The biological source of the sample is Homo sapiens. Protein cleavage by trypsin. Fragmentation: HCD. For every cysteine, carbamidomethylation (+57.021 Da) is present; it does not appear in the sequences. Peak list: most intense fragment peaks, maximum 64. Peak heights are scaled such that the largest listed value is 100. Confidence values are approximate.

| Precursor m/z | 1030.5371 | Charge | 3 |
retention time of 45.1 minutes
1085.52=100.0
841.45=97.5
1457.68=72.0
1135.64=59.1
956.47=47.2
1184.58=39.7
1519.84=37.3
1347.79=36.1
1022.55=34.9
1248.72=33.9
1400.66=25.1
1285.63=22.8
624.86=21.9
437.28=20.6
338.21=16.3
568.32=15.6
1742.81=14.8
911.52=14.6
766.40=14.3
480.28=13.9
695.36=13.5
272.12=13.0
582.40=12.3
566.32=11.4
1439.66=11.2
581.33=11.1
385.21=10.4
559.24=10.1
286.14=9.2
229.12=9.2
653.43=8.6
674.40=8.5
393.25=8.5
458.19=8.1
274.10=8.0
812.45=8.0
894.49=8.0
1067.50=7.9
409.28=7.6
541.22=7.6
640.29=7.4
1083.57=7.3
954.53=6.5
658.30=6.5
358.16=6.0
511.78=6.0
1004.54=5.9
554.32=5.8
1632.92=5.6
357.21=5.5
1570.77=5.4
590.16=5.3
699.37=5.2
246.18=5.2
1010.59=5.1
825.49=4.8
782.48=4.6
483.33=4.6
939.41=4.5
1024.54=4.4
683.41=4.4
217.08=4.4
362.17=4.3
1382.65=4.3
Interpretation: [Gln->pyro-Glu]-QIIVEEAKQILVGDIGDTVEDPYTSFVK (prob. 0.99)
Elemental formula: C140H221N31O47
Mass error: +1.2 ppm
Taxon: Homo sapiens
Residues the ladder does not order: Q1-I3, G13-D14, P22-Y23, V27-K28
Peaks accounted for: 246.18: y2 | 393.25: y3 | 480.28: y4 | 581.33: y5 | 841.45: y7 | 956.47: y8 | 1085.52: y9 | 1184.58: y10 | 1285.63: y11 | 1400.66: y12 | 1457.68: y13 | 1570.77: y14 | 1742.81: y16 | 338.21: b3 | 437.28: b4 | 566.32: b5 | 695.36: b6 | 766.40: b7 | 894.49: b8 | 1022.55: b9 | 511.78: b9 2+ | 1135.64: b10 | 568.32: b10 2+ | 1248.72: b11 | 624.86: b11 2+ | 1347.79: b12 | 674.40: b12 2+ | 1519.84: b14 | 1632.92: b15 | 1067.50: y9-H2O | 1382.65: y12-H2O | 1439.66: y13-H2O | 1004.54: b9-H2O | 409.28: a4 | 1024.54: precursor-H2O 3+ | 217.08: internal DT | 229.12: internal VE | 272.12: internal VGD | 274.10: internal GDT | 286.14: internal GDI | 358.16: internal VEE | 362.17: internal PYT | 385.21: internal LVGD | 483.33: internal KQIL